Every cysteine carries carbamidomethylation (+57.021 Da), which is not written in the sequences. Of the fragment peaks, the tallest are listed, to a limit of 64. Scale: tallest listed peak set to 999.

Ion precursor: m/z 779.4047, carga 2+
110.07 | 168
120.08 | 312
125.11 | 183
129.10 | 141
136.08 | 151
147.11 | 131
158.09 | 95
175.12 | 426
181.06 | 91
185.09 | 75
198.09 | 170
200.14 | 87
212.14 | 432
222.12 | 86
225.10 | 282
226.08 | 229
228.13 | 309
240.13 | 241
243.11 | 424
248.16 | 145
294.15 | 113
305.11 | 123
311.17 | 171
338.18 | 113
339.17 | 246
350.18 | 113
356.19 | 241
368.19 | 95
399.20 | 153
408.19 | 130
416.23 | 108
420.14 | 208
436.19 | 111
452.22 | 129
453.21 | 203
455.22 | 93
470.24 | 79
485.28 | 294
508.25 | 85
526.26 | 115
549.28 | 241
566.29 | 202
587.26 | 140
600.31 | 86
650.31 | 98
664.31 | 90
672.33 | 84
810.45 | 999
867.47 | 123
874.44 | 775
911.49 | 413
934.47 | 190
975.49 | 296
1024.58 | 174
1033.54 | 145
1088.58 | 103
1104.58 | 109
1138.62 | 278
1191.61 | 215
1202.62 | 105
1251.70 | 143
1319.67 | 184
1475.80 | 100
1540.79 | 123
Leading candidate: QNLNLTPIDIM[Oxidation]NR (confidence 0.99)
Modifications: oxidation on M11 | Theoretical neutral mass: 1556.7981 Da | Mass error: -2.1 ppm | Measured neutral mass: 1556.795 Da | Order taken from the database: Q1-N2, P7-I8, I10-N12
Fragment matches:
110.07 | 168 n/a
120.08 | 312 n/a
125.11 | 183 n/a
129.10 | 141 n/a
136.08 | 151 n/a
147.11 | 131 n/a
158.09 | 95 y1-NH3
175.12 | 426 y1
181.06 | 91 n/a
185.09 | 75 n/a
198.09 | 170 n/a
200.14 | 87 n/a
212.14 | 432 n/a
222.12 | 86 n/a
225.10 | 282 b2-H2O
226.08 | 229 b2-NH3
228.13 | 309 n/a
240.13 | 241 n/a
243.11 | 424 b2
248.16 | 145 n/a
294.15 | 113 n/a
305.11 | 123 n/a
311.17 | 171 n/a
338.18 | 113 b3-H2O
339.17 | 246 b3-NH3
350.18 | 113 n/a
356.19 | 241 b3
368.19 | 95 n/a
399.20 | 153 n/a
408.19 | 130 n/a
416.23 | 108 n/a
420.14 | 208 n/a
436.19 | 111 n/a
452.22 | 129 b4-H2O
453.21 | 203 b4-NH3
455.22 | 93 n/a
470.24 | 79 b4
485.28 | 294 y4-CH4SO
508.25 | 85 n/a
526.26 | 115 n/a
549.28 | 241 y4
566.29 | 202 b5-NH3
587.26 | 140 n/a
600.31 | 86 y5-CH4SO
650.31 | 98 n/a
664.31 | 90 y5
672.33 | 84 n/a
810.45 | 999 y7-CH4SO
867.47 | 123 n/a
874.44 | 775 y7
911.49 | 413 y8-CH4SO
934.47 | 190 n/a
975.49 | 296 y8
1024.58 | 174 y9-CH4SO
1033.54 | 145 n/a
1088.58 | 103 y9
1104.58 | 109 n/a
1138.62 | 278 y10-CH4SO
1191.61 | 215 n/a
1202.62 | 105 y10
1251.70 | 143 y11-CH4SO
1319.67 | 184 n/a
1475.80 | 100 n/a
1540.79 | 123 n/a

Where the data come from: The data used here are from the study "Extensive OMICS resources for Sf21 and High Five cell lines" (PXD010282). Organisms in this study: Spodoptera frugiperda and Trichoplusia ni. Sample conditions: strain: Sf21; material: cells; extract: tryptic peptides, high pH reversed-phase prefractionated; method: MaxQuant Andromeda peak list, HCD FTMS. The protein sample was treated with trypsin for digestion. Where isotope peaks gave a fragment's charge, it was converted to its singly charged m/z.